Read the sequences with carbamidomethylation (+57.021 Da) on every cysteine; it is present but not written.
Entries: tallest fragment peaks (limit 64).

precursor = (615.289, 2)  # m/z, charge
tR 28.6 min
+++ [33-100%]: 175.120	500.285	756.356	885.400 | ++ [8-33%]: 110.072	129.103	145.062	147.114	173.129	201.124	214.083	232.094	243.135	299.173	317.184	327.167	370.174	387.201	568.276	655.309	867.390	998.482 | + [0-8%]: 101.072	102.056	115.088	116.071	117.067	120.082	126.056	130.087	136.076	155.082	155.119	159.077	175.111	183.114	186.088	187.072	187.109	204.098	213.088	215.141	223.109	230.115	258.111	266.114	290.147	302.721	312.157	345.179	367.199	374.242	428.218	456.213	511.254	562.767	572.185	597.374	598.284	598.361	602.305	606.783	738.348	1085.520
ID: SGSIQ(+0.98)TSGGSGYK (0.99)
Modified residues: deamidation on Q5; Theoretical neutral mass: 1228.5572 Da; Protein match: Keratin, type II cytoskeletal 2 oral (KRT76, Q01546); Position in protein: 602-614; Neutral mass: 1228.563 Da; Order not fixed by the main ion series: S1-G2, G9-S10, G11-Y12
Marked peaks: 117.067 is a2; 129.103 is y1-H2O; 130.087 is y1-NH3; 136.076 is Y immonium; 145.062 is b2; 147.114 is y1; 173.129 is internal SI-CO; 183.114 is internal SI-H2O; 201.124 is internal SI; 204.098 is a3; 214.083 is b3-H2O; 215.141 is internal IQ(+0.98)-CO; 232.094 is b3; 243.135 is internal IQ(+0.98); 317.184 is a4; 327.167 is b4-H2O; 345.179 is b4; 367.199 is y3; 456.213 is b5-H2O; 511.254 is y5; 562.767 is y12-H2O²⁺; 568.276 is y6; 655.309 is y7; 738.348 is y8-H2O; 756.356 is y8; 867.390 is y9-H2O; 885.400 is y9; 998.482 is y10; 1085.520 is y11

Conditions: Organism of origin: Homo sapiens. Experimental condition: material: saliva; clinical group: healthy. Fragmentation technique: HCD.